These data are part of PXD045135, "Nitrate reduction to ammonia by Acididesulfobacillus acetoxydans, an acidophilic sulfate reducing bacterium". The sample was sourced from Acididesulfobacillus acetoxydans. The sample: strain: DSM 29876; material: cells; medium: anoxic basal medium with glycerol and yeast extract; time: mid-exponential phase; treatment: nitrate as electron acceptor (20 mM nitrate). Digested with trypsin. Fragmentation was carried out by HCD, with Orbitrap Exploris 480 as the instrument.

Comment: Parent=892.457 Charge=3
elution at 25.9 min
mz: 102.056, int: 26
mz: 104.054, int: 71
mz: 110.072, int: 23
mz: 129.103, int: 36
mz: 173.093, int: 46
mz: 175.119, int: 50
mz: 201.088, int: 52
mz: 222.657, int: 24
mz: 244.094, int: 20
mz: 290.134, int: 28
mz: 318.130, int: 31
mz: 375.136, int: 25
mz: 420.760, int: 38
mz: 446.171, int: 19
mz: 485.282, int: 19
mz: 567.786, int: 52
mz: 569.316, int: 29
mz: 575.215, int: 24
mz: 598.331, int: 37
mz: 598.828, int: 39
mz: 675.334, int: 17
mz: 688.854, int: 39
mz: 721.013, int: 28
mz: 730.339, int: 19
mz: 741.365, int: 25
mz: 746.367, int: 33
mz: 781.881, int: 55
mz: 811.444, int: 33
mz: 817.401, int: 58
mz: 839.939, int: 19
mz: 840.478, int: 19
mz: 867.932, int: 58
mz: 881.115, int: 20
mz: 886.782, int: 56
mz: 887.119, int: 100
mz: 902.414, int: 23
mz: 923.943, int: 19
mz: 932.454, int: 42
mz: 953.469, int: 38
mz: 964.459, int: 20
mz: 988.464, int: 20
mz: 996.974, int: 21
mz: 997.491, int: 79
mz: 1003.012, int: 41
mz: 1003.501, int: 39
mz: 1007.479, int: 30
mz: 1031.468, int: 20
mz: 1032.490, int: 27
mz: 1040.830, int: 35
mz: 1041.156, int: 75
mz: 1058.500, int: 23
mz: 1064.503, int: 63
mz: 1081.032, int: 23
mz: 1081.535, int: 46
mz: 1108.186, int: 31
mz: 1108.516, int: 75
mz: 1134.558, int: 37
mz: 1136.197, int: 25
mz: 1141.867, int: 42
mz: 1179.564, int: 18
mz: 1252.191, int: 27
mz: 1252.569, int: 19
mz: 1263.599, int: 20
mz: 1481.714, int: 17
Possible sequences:
  KMGFDRVYPPGTMPEEPIADLRR (fairly high)
Chemical formula: C118H187N33O34S2 | Cleavages seen: 8 of 22 | Protein: Glutamate mutase sigma subunit (glmS, A0A8S0Y1I9) | Organism: Acididesulfobacillus acetoxydans | Measured neutral mass: 2674.349 Da | Order taken from the database: K1-D5, R6-Y8, P9-T12, P14-E15, P17-D20, L21-R22
What each peak is: [(102.06, "immonium E"), (104.05, "immonium M"), (175.12, "y1"), (222.66, "y3++"), (290.13, "b5++"), (420.76, "y7++"), (485.28, "y8++"), (598.33, "y10++"), (598.83, "y10++ 13C"), (675.33, "b12++"), (817.40, "b7-NH3"), (839.94, "y15++"), (886.78, "precursor-NH3+++"), (887.12, "precursor-NH3+++ 13C"), (997.49, "b8")]